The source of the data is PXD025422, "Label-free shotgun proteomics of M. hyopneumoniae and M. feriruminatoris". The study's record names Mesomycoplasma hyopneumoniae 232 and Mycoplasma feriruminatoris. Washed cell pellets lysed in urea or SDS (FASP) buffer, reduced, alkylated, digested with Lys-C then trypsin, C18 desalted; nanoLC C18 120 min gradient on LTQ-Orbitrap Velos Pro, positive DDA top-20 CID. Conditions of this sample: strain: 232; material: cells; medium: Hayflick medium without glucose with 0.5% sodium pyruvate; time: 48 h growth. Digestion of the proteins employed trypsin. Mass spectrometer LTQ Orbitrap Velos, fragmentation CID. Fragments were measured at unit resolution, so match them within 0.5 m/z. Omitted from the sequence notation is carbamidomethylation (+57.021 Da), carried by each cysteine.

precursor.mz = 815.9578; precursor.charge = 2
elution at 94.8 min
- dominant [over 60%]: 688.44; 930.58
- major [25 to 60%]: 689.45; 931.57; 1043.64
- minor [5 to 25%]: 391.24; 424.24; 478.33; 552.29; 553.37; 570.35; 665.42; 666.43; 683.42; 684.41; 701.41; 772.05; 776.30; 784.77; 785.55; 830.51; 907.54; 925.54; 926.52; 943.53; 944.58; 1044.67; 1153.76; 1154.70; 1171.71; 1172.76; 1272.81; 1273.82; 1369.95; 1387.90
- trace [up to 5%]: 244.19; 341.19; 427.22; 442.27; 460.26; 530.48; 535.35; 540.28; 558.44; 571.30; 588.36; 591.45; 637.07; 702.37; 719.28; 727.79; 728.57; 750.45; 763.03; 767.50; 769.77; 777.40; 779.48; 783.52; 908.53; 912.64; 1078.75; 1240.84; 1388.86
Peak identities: y(2) 244.19, b(4)-H2O 341.19, y(3) 391.24, b(5)-H2O 442.27, y(4) 478.33, b(6)-H2O 570.35, b(6) 588.36, y(5) 591.45, y(11)²⁺ 637.07, b(7)-H2O 683.42, y(6) 688.44, y(6)+i 689.45, b(7) 701.41, b(7)+i 702.37, y(7)-H2O 783.52, b(8) 830.51, y(8)-H2O 912.64, b(9)-H2O 925.54, y(8) 930.58, y(8)+i 931.57, b(9) 943.53, b(9)+i 944.58, y(9) 1043.64, y(9)+i 1044.67, y(10)-NH3 1154.70, y(10) 1171.71, y(10)+i 1172.76, b(12) 1240.84, y(11) 1272.81, y(11)+i 1273.82, b(13) 1387.90, b(13)+i 1388.86
Ranking:
1. TGSLTQLEIPLSFPK (99%)
Modifications: none
Precursor error: +2.0 ppm
Protein: ATP F0F1 synthase subunit alpha (FEF30_02985, A0ABD4SWP4)
Position in protein: 479-493
Residues the ladder does not order: T1-L4, P14-K15